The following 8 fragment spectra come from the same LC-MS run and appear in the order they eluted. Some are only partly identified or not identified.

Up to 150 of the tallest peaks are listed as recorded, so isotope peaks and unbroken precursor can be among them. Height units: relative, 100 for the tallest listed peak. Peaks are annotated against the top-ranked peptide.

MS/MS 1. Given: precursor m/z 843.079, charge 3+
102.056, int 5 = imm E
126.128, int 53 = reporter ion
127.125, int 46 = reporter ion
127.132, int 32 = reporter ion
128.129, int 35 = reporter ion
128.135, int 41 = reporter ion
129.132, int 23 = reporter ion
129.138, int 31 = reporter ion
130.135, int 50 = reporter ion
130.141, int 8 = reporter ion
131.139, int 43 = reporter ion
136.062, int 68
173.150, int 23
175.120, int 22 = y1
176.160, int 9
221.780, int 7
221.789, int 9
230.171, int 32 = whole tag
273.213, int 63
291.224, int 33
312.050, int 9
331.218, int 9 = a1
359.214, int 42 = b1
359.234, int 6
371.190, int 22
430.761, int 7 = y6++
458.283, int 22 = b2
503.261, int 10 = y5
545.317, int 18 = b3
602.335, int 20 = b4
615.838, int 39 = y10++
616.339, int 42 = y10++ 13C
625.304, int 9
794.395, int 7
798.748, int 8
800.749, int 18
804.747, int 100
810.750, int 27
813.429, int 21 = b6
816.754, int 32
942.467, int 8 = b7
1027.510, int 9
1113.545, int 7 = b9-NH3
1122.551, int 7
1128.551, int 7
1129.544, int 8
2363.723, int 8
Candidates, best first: {"(tmt)-EVSGPNETSS(ph)PGSEK(tmt)PSGSR": "65%", "(tmt)-EVSGPNETS(ph)SPGSEK(tmt)PSGSR": "20%", "(tmt)-EVSGPNET(ph)SSPGSEK(tmt)PSGSR": "15%"}

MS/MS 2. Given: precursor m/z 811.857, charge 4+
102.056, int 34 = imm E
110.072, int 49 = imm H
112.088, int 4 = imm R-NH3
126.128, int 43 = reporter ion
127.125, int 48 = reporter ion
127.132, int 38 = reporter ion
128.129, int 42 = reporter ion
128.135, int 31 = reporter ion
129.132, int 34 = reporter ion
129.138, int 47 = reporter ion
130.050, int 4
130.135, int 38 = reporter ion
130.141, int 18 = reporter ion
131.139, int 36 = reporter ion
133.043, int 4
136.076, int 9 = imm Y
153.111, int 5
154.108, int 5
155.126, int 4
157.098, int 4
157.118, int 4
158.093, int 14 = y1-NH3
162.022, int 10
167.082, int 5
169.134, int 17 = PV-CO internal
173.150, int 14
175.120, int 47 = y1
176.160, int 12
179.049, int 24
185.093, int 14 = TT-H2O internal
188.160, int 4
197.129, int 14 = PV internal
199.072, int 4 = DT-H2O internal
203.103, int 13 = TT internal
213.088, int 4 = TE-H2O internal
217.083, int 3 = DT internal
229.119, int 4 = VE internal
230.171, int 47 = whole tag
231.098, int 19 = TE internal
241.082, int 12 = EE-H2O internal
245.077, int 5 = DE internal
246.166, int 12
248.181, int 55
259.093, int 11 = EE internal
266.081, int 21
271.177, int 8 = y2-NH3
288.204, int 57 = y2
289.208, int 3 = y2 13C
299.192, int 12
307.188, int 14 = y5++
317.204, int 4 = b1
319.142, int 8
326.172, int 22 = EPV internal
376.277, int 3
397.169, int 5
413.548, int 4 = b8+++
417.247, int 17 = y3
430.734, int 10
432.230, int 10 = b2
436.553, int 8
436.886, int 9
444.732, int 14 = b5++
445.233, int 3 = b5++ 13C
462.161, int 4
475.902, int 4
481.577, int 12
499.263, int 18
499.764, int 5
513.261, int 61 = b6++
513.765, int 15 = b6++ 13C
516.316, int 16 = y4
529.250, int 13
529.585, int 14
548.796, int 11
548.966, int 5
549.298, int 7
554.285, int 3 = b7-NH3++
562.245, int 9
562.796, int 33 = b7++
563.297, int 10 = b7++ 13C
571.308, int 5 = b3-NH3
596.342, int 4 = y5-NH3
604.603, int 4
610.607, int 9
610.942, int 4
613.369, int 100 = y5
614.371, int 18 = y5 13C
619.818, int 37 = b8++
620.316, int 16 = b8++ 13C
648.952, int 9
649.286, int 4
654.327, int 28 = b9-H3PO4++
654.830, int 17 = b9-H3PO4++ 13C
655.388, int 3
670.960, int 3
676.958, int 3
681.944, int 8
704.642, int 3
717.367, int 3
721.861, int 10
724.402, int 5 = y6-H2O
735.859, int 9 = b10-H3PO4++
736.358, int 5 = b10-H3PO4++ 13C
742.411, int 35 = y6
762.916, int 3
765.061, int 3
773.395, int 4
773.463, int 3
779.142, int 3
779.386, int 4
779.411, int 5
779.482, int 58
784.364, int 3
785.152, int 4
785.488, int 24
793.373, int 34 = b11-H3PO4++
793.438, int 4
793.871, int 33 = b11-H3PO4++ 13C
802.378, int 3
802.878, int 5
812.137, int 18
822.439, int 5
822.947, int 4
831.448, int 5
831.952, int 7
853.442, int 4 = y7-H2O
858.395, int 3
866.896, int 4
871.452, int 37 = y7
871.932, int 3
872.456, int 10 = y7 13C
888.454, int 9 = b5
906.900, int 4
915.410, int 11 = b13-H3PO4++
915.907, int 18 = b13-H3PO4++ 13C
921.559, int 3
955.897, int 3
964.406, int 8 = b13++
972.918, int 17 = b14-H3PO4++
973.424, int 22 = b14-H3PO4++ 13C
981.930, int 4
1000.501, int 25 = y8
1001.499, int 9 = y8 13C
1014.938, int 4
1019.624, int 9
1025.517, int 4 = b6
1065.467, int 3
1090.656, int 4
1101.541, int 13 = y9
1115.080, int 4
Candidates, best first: {"(tmt)-SDRYHHVNS(ph)YDEDDTTEEEPVEIR": "99%"}

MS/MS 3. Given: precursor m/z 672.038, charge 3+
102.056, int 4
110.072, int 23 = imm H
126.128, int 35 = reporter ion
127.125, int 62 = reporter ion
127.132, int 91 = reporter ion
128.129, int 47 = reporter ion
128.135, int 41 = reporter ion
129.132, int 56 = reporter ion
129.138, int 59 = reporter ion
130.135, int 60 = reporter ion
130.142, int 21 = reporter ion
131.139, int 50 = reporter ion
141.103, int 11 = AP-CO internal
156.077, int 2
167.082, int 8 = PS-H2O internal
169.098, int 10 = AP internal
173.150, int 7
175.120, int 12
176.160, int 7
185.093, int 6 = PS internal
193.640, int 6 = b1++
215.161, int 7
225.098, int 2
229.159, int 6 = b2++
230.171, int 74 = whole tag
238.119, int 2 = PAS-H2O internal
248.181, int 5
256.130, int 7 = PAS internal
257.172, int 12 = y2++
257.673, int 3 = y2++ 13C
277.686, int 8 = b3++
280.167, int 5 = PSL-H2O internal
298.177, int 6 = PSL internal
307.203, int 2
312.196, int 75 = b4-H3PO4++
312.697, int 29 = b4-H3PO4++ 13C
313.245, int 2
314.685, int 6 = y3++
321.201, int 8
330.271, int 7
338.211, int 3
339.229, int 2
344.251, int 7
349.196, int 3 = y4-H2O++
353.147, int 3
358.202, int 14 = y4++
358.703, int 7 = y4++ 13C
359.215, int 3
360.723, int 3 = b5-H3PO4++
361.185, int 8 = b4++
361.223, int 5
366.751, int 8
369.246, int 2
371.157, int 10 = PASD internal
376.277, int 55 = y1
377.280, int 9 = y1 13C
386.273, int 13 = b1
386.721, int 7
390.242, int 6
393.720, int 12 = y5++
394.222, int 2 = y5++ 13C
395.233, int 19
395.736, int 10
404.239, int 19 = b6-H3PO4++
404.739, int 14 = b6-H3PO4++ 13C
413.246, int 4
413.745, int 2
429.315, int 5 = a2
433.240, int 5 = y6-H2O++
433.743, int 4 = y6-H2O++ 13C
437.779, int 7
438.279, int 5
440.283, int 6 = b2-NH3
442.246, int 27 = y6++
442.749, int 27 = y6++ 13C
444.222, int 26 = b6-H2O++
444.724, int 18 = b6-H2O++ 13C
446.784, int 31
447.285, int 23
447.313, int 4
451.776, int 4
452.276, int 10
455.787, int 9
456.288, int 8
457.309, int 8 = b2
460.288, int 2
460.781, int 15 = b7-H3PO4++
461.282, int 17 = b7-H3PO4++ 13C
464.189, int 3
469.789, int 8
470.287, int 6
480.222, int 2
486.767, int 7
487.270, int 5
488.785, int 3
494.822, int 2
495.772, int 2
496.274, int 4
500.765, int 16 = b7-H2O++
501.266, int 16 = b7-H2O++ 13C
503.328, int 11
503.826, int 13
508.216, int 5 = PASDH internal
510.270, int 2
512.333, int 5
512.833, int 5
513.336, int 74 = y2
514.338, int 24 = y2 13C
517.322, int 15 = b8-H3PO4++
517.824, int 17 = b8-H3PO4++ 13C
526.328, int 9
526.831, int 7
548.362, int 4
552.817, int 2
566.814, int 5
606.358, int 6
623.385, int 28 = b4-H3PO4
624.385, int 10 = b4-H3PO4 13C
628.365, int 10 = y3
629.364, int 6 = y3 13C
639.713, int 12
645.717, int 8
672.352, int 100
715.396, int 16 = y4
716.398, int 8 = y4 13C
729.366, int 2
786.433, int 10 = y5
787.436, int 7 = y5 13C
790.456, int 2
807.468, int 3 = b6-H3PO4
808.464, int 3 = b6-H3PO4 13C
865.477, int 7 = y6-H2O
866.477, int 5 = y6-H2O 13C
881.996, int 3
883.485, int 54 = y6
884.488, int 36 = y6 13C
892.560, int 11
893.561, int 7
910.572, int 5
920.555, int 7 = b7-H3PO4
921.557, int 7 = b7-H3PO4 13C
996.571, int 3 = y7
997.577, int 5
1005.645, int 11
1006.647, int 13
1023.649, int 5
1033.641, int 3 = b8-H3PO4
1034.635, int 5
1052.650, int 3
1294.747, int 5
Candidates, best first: {"(tmt)-RAPS(ph)PSLLPASDHK(tmt)": "99%"}

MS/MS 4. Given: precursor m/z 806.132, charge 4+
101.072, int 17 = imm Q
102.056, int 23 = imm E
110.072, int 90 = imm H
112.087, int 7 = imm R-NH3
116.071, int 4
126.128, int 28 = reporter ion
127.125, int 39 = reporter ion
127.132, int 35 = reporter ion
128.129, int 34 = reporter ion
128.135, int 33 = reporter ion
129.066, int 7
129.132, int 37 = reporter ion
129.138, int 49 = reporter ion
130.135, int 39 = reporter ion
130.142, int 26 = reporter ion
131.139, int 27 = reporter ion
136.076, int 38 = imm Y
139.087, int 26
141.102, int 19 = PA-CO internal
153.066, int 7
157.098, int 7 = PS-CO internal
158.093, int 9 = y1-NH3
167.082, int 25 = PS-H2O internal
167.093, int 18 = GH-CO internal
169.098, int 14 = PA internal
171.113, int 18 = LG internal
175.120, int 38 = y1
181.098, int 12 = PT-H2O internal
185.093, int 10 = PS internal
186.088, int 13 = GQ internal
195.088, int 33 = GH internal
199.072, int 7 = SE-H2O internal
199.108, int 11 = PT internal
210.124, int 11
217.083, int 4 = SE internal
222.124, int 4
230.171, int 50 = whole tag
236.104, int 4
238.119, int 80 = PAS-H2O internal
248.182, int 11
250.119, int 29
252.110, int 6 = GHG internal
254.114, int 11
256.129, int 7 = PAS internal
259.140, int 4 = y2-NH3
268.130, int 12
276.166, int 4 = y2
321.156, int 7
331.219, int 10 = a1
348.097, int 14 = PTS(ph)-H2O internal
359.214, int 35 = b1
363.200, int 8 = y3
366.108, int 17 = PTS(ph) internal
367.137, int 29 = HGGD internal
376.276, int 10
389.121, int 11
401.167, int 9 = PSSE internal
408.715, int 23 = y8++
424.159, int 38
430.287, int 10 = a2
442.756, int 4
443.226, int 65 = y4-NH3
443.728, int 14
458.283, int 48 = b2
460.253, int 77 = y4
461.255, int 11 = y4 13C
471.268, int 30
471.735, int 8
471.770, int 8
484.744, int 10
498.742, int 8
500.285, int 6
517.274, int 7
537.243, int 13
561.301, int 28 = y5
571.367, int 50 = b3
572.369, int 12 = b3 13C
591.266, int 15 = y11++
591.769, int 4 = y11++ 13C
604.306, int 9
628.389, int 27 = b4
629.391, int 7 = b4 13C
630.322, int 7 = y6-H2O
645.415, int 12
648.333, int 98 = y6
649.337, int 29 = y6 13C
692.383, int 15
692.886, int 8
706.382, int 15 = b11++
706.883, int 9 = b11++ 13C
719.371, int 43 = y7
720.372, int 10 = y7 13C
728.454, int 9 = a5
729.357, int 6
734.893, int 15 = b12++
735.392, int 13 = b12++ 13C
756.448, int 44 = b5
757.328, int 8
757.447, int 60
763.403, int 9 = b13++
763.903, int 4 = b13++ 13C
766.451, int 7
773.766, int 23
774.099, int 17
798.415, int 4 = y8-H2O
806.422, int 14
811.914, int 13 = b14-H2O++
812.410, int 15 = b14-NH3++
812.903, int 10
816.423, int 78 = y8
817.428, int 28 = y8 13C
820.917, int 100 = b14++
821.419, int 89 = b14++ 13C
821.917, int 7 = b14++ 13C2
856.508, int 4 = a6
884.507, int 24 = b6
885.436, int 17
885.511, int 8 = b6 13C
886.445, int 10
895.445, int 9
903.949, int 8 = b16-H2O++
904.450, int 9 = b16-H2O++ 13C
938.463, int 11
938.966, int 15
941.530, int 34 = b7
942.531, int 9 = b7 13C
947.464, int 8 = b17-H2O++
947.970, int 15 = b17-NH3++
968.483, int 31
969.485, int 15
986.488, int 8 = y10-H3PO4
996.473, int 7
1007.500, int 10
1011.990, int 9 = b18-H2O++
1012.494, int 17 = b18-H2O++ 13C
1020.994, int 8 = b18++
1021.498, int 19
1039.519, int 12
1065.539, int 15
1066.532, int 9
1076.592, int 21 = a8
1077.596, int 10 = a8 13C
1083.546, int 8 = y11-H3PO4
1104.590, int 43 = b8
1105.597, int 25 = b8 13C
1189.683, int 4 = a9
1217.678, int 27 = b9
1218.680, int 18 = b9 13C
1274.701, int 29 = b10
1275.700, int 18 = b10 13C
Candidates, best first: {"(tmt)-EVLGQQGYIGHGGDPSSEPTS(ph)PASTPSTR": "90%", "(tmt)-EVLGQQGYIGHGGDPSSEPT(ph)SPASTPSTR": "10%"}

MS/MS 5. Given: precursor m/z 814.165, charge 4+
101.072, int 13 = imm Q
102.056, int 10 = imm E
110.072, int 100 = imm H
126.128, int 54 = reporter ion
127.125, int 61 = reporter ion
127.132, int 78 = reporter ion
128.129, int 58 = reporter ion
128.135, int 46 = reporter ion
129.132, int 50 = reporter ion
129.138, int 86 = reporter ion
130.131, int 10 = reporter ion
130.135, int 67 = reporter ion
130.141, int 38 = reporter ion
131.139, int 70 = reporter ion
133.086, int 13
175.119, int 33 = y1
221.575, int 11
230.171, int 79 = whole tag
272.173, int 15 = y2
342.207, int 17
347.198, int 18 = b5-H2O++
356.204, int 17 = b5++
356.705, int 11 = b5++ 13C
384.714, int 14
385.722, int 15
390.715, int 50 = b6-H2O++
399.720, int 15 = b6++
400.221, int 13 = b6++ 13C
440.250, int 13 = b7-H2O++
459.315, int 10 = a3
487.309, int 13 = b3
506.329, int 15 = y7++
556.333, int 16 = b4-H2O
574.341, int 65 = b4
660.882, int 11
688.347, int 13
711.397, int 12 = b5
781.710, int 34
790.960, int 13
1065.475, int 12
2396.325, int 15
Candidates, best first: {"(tmt)-SGISHSVTSDM(ox)QTIEQES(ph)PTLAK(tmt)PR": "40%", "(tmt)-SGISHS(ph)VTSDM(ox)QTIEQESPTLAK(tmt)PR": "25%", "(tmt)-SGISHSVTS(ph)DM(ox)QTIEQESPTLAK(tmt)PR": "10%", "(tmt)-SGISHSVTSDM(ox)QT(ph)IEQESPTLAK(tmt)PR": "5%", "something else": "20%"}

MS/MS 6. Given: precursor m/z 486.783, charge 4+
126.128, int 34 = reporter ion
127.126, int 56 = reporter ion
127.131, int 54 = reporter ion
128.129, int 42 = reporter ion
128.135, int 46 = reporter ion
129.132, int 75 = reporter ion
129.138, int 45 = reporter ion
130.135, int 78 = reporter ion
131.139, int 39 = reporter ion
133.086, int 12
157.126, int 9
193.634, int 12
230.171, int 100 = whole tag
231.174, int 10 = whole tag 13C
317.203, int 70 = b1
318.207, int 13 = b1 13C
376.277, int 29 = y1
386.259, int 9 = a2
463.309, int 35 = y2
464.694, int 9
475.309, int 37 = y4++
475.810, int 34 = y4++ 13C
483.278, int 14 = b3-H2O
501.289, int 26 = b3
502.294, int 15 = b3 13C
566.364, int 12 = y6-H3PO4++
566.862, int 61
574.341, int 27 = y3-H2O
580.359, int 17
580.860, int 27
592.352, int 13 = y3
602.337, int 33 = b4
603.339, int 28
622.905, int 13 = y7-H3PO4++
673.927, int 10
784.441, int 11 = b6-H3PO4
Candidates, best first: {"(tmt)-SPSTIS(ph)LK(tmt)ESK(tmt)": "99%"}
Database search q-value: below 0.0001

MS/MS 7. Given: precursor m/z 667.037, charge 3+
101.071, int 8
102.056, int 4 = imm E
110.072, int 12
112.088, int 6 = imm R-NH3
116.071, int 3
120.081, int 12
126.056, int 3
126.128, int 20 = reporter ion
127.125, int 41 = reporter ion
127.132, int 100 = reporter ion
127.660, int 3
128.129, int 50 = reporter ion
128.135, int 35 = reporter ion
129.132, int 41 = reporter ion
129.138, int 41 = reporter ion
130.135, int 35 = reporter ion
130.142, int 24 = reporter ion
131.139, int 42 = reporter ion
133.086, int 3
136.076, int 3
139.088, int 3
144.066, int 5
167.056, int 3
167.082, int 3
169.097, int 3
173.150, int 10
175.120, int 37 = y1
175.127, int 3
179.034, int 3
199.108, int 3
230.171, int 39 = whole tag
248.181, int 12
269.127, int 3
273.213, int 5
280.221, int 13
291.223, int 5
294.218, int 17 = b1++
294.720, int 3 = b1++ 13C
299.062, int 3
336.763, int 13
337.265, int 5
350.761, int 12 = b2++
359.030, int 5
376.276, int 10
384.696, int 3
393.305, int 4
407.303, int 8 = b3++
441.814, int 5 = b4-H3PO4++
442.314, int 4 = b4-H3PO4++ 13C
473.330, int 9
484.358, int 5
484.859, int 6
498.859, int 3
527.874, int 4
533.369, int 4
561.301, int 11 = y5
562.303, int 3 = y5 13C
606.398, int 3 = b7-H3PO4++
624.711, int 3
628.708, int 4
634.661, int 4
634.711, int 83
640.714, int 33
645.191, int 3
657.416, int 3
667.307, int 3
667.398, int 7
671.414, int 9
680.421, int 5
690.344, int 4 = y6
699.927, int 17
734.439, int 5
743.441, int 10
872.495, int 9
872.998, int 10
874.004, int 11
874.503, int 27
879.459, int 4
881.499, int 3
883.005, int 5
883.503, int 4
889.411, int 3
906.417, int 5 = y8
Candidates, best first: {"(tmt)-K(tmt)ILS(ph)LSEEGSLER": "99%"}
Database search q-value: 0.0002

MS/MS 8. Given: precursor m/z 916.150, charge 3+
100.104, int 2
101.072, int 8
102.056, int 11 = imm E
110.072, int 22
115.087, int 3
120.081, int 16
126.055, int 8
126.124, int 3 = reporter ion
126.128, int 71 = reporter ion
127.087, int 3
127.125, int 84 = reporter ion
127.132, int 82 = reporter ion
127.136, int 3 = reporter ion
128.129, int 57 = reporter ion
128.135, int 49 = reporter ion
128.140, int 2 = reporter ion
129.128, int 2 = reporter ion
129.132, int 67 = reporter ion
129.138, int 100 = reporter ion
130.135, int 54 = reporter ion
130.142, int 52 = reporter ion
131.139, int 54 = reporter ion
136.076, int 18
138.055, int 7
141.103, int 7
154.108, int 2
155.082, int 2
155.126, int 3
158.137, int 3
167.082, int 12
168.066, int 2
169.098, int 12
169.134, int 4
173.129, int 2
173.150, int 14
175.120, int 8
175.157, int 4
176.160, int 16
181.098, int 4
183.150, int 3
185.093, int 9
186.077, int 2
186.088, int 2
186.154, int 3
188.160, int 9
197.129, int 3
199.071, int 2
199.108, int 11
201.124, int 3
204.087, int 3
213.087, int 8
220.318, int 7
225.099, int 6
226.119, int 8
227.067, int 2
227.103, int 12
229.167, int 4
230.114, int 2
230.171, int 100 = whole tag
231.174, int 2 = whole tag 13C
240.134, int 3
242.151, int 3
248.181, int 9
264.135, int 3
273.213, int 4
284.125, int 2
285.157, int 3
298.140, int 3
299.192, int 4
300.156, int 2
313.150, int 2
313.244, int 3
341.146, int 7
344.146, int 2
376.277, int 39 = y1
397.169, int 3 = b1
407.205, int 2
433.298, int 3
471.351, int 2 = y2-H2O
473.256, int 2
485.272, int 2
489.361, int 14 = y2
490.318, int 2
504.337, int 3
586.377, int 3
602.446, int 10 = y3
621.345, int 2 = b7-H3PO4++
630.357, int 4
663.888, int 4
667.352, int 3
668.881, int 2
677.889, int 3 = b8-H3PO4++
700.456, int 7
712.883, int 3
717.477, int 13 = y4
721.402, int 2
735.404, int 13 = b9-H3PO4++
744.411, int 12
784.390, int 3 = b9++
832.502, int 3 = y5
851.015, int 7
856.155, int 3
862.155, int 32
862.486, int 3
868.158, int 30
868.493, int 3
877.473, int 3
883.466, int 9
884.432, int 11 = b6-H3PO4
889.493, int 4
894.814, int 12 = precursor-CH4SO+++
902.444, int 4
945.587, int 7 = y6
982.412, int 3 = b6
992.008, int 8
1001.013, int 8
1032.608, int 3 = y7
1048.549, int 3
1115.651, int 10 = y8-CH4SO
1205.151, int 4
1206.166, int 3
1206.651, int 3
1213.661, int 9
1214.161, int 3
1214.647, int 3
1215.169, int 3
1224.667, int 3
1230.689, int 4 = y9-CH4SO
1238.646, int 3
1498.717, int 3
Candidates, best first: {"(tmt)-S(ph)NENLDK(tmt)IDM(ox)SLDDIIK(tmt)": "99%"}
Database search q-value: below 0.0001

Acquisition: Source organism: Mus musculus. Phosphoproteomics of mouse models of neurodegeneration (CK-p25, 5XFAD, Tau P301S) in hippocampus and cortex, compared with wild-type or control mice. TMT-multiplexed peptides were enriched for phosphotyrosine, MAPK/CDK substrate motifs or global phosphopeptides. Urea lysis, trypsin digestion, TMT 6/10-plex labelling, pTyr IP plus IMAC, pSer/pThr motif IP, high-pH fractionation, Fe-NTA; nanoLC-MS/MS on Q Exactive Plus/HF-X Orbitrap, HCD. Recorded for this sample: method: TMT labelled, phosphopeptide enrichment, LC-MS/MS. Proteolysis: trypsin. Ions fragmented via HCD.